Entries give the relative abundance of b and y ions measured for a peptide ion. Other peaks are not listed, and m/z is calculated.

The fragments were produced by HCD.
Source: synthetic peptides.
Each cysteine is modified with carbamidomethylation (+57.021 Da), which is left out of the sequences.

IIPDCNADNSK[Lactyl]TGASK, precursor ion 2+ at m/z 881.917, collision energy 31
147.113	52	y1
227.175	40	b2
234.145	51	y2
305.182	9	y3
362.203	74	y4
463.251	64	y5
663.367	34	y6
750.399	43	y7
864.442	100	y8
979.469	95	y9
1050.506	35	y10
1164.549	32	y11

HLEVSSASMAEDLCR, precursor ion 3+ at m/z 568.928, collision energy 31
175.119	26	y1
240.134	2	b4^2+
251.150	23	b2
327.166	1	b6^2+
335.150	18	y2
346.655	1	y5^2+
362.685	4	b7^2+
380.193	6	b3
382.174	1	y6^2+
406.201	8	b8^2+
448.234	33	y3
479.261	17	b4
507.240	3	b10^2+
563.261	50	y4
566.293	11	b5
653.325	15	b6
692.303	81	y5
724.362	25	b7
763.340	100	y6
811.394	44	b8
894.381	14	y7
942.435	5	b9
981.413	17	y8
1052.450	2	y9
1139.482	1	y10
1257.542	5	b12

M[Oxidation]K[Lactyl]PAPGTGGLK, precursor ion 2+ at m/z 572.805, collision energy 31
147.113	11	y1
260.197	2	y2
315.184	2	y7^2+
317.218	1	y3
348.159	39	b2
374.240	3	y4
399.229	9	y9^2+
445.212	2	b3
475.287	1	y5
499.287	3	y10^2+
532.309	4	y6
629.362	54	y7
670.323	1	b6
700.399	7	y8
797.452	100	y9
997.568	2	y10

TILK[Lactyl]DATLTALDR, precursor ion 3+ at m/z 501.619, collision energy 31
175.119	41	y1
202.119	4	y3^2+
215.139	47	b2
237.637	1	y4^2+
264.673	2	b4^2+
290.146	18	y2
322.187	1	b5^2+
328.223	7	b3
344.703	4	y6^2+
357.705	2	b6^2+
395.227	1	y7^2+
403.230	36	y3
408.229	8	b7^2+
474.267	53	y4
528.339	4	b4
575.315	100	y5
588.317	5	y10^2+
607.356	1	b11^2+
643.366	5	b5
688.399	23	y6
714.403	5	b6
789.446	10	y7
815.451	7	b7
928.535	2	b8
975.511	5	y9

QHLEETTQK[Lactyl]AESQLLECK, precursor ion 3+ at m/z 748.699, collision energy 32
147.113	70	y1
266.125	37	b2
369.674	7	b6^2+
379.209	22	b3
420.198	4	b7^2+
436.186	14	y3
508.251	14	b4
584.286	26	b9^2+
619.804	8	b10^2+
637.294	18	b5
684.326	12	b11^2+
727.842	15	b12^2+
738.342	20	b6
791.871	2	b13^2+
839.389	49	b7
848.413	1	b14^2+
967.448	100	b8
1167.564	19	b9
1238.601	10	b10
1367.644	5	b11
1582.734	3	b13

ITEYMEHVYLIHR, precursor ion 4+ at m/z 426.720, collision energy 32
156.593	9	y2^2+
175.119	97	y1
180.120	4	y4^3+
215.139	16	b2
312.178	63	y2
313.184	14	y7^3+
351.208	4	y5^2+
425.262	38	y3
454.233	3	y10^3+
469.272	63	y7^2+
510.587	3	b12^3+
530.929	11	y12^3+
533.793	37	y8^2+
538.346	44	y4
599.313	18	y9^2+
640.305	3	b10^2+
680.845	100	y10^2+
701.409	81	y5
745.366	26	y11^2+
800.478	27	y6
937.537	11	y7
1003.455	1	b8
1066.579	6	y8
1279.603	2	b10

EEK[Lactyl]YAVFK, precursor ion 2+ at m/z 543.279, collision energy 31
147.113	73	y1
259.092	3	b2
294.181	100	y2
393.250	28	y3
414.237	14	y6^2+
459.209	8	b3
464.287	44	y4
478.758	2	y7^2+
627.350	62	y5
693.309	4	b5
827.466	26	y6
956.509	3	y7